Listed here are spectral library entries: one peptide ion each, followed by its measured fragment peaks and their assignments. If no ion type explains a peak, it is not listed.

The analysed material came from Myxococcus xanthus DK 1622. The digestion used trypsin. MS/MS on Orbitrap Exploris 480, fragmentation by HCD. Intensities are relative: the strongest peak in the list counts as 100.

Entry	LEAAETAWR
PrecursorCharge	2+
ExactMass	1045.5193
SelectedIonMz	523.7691
Mz=272.12 | intensity=6 | annotation=internal EAA
Mz=314.17 | intensity=13 | annotation=b3
Mz=361.20 | intensity=5 | annotation=y2
Mz=432.24 | intensity=6 | annotation=y3
Mz=515.28 | intensity=4 | annotation=y4-H2O
Mz=533.28 | intensity=23 | annotation=y4
Mz=662.33 | intensity=22 | annotation=y5
Mz=733.36 | intensity=27 | annotation=y6
Mz=804.40 | intensity=100 | annotation=y7
Mz=933.45 | intensity=24 | annotation=y8
ID confidence: very strong, 99%

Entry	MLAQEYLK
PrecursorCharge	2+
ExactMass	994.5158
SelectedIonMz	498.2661
Mz=258.11 | intensity=3 | annotation=internal QE
Mz=260.20 | intensity=6 | annotation=y2
Mz=277.16 | intensity=1 | annotation=internal YL
Mz=293.12 | intensity=2 | annotation=internal EY
Mz=313.19 | intensity=1 | annotation=internal LAQ
Mz=316.17 | intensity=3 | annotation=b3
Mz=329.15 | intensity=9 | annotation=internal AQE
Mz=376.20 | intensity=1 | annotation=y6++
Mz=406.20 | intensity=1 | annotation=internal EYL
Mz=421.17 | intensity=2 | annotation=internal QEY
Mz=423.26 | intensity=9 | annotation=y3
Mz=432.75 | intensity=3 | annotation=y7++
Mz=442.23 | intensity=2 | annotation=internal LAQE
Mz=489.75 | intensity=1 | annotation=p-NH3++
Mz=492.21 | intensity=7 | annotation=internal AQEY
Mz=552.30 | intensity=9 | annotation=y4
Mz=662.35 | intensity=2 | annotation=y5-H2O
Mz=680.36 | intensity=14 | annotation=y5
Mz=733.40 | intensity=1 | annotation=y6-H2O
Mz=734.38 | intensity=2 | annotation=y6-NH3
Mz=751.40 | intensity=100 | annotation=y6
Mz=864.48 | intensity=36 | annotation=y7
ID confidence: very strong, 99%

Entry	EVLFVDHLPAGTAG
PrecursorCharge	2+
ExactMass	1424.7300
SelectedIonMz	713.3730
Mz=287.13 | intensity=21 | annotation=y4-H2O
Mz=324.19 | intensity=38 | annotation=b3-H2O
Mz=342.20 | intensity=50 | annotation=b3
Mz=455.22 | intensity=30 | annotation=y6-H2O
Mz=471.26 | intensity=22 | annotation=b4-H2O
Mz=473.23 | intensity=81 | annotation=y6
Mz=489.27 | intensity=20 | annotation=b4
Mz=631.34 | intensity=28 | annotation=b12-H2O++
Mz=838.41 | intensity=34 | annotation=y9
Mz=840.42 | intensity=32 | annotation=b7
Mz=919.46 | intensity=19 | annotation=y10-H2O
Mz=935.50 | intensity=74 | annotation=b8-H2O
Mz=937.47 | intensity=59 | annotation=y10
Mz=953.52 | intensity=100 | annotation=b8
Mz=1066.52 | intensity=22 | annotation=y11-H2O
Mz=1084.55 | intensity=70 | annotation=y11
Mz=1121.59 | intensity=44 | annotation=b10
Mz=1178.62 | intensity=35 | annotation=b11
Mz=1179.62 | intensity=36 | annotation=y12-H2O
Mz=1197.63 | intensity=58 | annotation=y12
Mz=1261.66 | intensity=30 | annotation=b12-H2O
ID confidence: very strong, 98%

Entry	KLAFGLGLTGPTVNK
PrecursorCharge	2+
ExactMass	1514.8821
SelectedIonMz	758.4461
Mz=261.16 | intensity=100 | annotation=y2
Mz=313.22 | intensity=34 | annotation=b3
Mz=460.30 | intensity=24 | annotation=b4
Mz=615.35 | intensity=52 | annotation=y6
Mz=630.40 | intensity=37 | annotation=b6
Mz=716.40 | intensity=43 | annotation=y7
Mz=800.51 | intensity=21 | annotation=b8
Mz=886.50 | intensity=87 | annotation=y9
Mz=901.55 | intensity=24 | annotation=b9
Mz=958.57 | intensity=31 | annotation=b10
Mz=999.58 | intensity=23 | annotation=y10
Mz=1056.61 | intensity=84 | annotation=y11
Mz=1203.67 | intensity=52 | annotation=y12
Mz=1255.73 | intensity=35 | annotation=b13
Mz=1274.71 | intensity=78 | annotation=y13
Mz=1387.80 | intensity=36 | annotation=y14
ID confidence: very strong, 99%